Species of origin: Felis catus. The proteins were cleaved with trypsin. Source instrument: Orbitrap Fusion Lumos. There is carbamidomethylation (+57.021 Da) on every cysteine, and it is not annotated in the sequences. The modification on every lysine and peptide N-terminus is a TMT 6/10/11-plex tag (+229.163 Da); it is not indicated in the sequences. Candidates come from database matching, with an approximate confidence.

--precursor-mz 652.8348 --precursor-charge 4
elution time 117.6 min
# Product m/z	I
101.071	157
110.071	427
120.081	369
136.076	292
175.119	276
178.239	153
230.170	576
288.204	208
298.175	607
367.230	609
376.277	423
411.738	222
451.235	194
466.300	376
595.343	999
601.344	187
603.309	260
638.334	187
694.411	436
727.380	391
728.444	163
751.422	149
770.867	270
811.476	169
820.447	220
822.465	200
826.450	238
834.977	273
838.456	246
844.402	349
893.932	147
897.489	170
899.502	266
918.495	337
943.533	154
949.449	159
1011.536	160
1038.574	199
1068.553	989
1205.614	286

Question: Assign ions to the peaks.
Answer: 101.07 imm. Q | 110.07 imm. H | 120.08 imm. F | 136.08 imm. Y | 175.12 y1 | 230.17 whole tag | 298.18 b3^2 | 367.23 b1 | 411.74 b5^2 | 451.24 y3 | 466.30 b2 | 595.34 b3 | 603.31 y10^2 | 694.41 b4 | 727.38 y5 | 770.87 y13^2 | 822.47 b5 | 826.45 y6 | 844.40 y14^2 | 893.93 y15^2 | 897.49 y7 | 949.45 y16-NH3^2 | 1011.54 y8 | 1068.55 y9 | 1205.61 y10

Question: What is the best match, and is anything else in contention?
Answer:
  HVEVQVFGDYHGNAVYLFER, probability 0.99

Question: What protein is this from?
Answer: Methylcrotonoyl-CoA carboxylase 1 (MCCC1, A0ABI7YYC7), residues 255 to 274.

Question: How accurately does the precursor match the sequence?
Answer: Error in ppm: +1.1 (calculated m/z 652.8341).

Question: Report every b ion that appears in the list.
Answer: b1, b2, b3, b4 and b5.

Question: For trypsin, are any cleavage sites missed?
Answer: The peptide contains none.